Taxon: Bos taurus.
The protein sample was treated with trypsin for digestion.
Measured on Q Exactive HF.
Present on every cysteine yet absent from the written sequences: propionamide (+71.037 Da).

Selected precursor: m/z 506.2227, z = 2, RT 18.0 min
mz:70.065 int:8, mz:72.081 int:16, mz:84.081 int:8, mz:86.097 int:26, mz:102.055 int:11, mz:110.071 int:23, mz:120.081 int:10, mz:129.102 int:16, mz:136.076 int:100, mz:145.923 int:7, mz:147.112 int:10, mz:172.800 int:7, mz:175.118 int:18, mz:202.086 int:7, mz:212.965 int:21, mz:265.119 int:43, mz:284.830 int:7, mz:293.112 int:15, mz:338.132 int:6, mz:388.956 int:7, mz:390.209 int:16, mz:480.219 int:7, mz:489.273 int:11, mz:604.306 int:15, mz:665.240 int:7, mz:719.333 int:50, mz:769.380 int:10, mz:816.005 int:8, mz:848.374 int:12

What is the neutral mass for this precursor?
(m/z − 1.00728) × 2 = 1010.431 Da.

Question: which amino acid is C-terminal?
Arginine, symbol R.

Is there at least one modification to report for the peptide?
No, there is none to report.

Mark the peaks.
[(72.081, "imm(V)"), (102.055, "imm(E)"), (136.076, "imm(Y)"), (175.118, "y1"), (265.119, "a2"), (293.112, "b2"), (390.209, "y3"), (489.273, "y4"), (604.306, "y5"), (719.333, "y6"), (848.374, "y7")]

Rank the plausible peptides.
YEDDVTNR
Conf.: near certain
Other possibilities: -

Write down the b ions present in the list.
b2.